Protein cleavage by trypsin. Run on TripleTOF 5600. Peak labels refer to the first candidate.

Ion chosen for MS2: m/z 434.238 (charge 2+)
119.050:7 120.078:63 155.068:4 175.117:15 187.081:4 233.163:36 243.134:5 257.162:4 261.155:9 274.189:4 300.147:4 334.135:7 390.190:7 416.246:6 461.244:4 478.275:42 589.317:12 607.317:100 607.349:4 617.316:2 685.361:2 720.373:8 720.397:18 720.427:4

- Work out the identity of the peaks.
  {"y(1) +R": 175.117, "y(2) +V": 274.189, "y(4) +GF": 478.275, "y(5) +E": 607.317, "y(6) +L": 720.397, "b(2) +FL": 261.155, "y(2)-17": 257.162, "y(4)-17": 461.244, "a(2)": 233.163, "int. LE": 243.134, "int. EGF": 334.135, "imm. F": 120.078}

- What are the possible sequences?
  1. FLEGFVR (0.99)